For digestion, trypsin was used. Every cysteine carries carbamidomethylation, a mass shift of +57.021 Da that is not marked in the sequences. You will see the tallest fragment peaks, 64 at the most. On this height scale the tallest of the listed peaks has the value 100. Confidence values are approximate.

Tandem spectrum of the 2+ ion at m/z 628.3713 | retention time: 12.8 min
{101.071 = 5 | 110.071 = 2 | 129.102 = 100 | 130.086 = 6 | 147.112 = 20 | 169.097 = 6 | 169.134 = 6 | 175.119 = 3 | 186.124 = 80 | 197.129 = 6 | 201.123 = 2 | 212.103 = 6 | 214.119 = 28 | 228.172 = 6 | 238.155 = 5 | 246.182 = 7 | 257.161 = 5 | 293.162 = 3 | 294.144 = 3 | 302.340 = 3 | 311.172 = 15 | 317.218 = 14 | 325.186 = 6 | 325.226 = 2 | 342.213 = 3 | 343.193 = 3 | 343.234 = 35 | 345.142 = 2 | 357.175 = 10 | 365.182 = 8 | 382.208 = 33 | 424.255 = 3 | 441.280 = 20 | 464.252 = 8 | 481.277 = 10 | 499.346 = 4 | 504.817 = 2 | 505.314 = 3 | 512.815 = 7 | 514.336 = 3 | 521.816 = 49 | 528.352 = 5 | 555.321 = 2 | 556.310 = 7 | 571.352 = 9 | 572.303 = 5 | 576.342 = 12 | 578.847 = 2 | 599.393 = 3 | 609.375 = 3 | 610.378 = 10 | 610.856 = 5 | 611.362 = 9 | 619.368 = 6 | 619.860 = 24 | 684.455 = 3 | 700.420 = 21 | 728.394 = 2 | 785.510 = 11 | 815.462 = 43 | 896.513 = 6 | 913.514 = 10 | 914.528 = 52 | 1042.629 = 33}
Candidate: NVKVDTAGKPVK
Confidence in the match: 99%
Modifications: none
Calculated monoisotopic mass: 1254.7296 Da
Precursor error: -1.2 ppm
Fragment matches:
129.102 y1-H2O
130.086 y1-NH3
147.112 y1
169.134 internal PV-CO
186.124 a2
197.129 internal PV
214.119 b2
228.172 y2-H2O
246.182 y2
257.161 internal AGK
325.186 b3-NH3
325.226 y3-H2O
342.213 b3
343.234 y3
345.142 internal DTAG
424.255 b4-NH3
441.280 b4
512.815 y10-H2O++
521.816 y10++
528.352 y5
555.321 b11++
556.310 b5
571.352 y11++
599.393 y6
619.368 prec-H2O++
619.860 prec-NH3++
728.394 b7
815.462 y8
896.513 y9-H2O
913.514 b9
914.528 y9
1042.629 y10